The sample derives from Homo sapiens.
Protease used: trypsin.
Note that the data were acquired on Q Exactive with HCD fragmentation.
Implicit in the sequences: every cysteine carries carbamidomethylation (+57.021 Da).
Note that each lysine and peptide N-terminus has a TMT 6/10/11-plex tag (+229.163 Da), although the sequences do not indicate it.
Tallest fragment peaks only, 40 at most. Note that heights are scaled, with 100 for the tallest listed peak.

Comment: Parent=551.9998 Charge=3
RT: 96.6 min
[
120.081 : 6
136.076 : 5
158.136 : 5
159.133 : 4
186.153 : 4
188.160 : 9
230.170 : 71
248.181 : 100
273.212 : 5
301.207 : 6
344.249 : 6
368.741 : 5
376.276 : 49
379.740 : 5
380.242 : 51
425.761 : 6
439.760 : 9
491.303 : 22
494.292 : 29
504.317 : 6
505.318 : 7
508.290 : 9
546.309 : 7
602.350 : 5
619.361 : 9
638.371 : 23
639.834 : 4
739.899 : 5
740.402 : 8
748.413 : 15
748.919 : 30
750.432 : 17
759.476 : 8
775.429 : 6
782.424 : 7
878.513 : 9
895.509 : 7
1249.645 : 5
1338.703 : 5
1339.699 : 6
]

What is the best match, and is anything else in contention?
* KGDIYNEK (prob. 0.99)

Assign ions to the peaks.
m/z 136.076: imm(Y)
m/z 230.170: intact tag
m/z 376.276: y1+
m/z 380.242: b3++
m/z 505.318: y2+
m/z 619.361: y3+
m/z 759.476: b3+
m/z 782.424: y4+
m/z 895.509: y5+

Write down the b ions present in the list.
b3.

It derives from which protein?
Cadherin-5 (CDH5, P33151), residues 424 to 431.

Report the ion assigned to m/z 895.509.
At m/z 895.509 the ion is y5+, which denotes the last 5 residues (IYNEK), charge 1+.

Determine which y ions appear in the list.
y1, y2, y3, y4 and y5.